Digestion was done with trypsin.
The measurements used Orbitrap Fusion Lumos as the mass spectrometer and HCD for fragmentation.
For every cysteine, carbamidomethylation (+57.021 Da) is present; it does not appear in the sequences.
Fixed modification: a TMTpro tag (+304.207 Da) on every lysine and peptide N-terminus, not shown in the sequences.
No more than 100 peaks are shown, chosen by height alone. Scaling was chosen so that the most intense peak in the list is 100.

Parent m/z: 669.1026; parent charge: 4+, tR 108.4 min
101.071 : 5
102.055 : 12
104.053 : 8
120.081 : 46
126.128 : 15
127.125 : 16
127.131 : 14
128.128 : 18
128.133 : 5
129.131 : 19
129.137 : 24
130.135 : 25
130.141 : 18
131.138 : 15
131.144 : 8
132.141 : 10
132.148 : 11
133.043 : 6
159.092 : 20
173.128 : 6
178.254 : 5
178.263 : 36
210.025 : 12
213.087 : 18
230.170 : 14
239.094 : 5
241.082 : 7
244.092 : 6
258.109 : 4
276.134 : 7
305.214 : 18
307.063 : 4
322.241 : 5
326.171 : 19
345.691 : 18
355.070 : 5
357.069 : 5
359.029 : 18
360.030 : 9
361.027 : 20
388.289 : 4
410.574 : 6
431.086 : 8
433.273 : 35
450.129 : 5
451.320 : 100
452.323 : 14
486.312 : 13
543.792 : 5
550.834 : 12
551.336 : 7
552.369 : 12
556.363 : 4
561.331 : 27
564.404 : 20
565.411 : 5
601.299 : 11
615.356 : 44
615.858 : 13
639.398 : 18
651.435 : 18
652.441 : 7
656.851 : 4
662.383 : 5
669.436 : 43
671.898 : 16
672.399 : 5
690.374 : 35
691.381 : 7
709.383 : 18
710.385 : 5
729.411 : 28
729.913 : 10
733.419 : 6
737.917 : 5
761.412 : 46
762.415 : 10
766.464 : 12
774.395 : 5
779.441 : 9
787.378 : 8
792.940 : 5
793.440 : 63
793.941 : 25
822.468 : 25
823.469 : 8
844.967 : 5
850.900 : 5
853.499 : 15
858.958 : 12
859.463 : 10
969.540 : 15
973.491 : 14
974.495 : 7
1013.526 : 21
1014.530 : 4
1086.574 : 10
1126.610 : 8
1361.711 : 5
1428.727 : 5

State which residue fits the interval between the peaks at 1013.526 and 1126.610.
Taking the difference yields 113.084, in agreement with leucine or isoleucine (L/I), residue mass 113.084.

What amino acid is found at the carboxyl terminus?
Lysine, written K.

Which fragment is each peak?
y(1) 451.320
y(2) 564.404
y(3) 651.435
y(4) 766.464
y(5) 853.499
y(6) 1013.526
y(7) 1126.610
y(8)(2+) 656.851
b(1) 433.273
b(2) 561.331
b(3) 690.374
b(4) 761.412
b(6) 973.491
b(7) 1086.574
b(9) 1361.711
a(3) 662.383
a(4) 733.419
PDL internal 326.171
CSDS internal 450.129
PDLFQ internal 601.299
PDLFQW internal 787.378
imm Q 101.071
imm E 102.055
imm F 120.081
imm C(cam) 133.043
imm W 159.092
tag ion 305.214
reporter 126.128
reporter 127.125
reporter 127.131
reporter 128.128
reporter 128.133
reporter 129.131
reporter 129.137
reporter 130.135
reporter 130.141
reporter 131.138
reporter 131.144
reporter 132.141
reporter 132.148
y(1) isotope 452.323
y(2) isotope 565.411
y(3) isotope 652.441
b(3) isotope 691.381
b(4) isotope 762.415
b(6) isotope 974.495
y(6) isotope 1014.530

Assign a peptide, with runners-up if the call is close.
QQEAPDLFQWLCSDSLK (0.99)

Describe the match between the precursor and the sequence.
m/z calculated: 669.1014. Resulting error: +1.8 ppm.

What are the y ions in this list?
y1, y2, y3, y4, y5, y6, y7 and y8.

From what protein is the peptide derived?
Protein disulfide isomerase Creld1 (Creld1, Q91XD7), residues 124 to 140.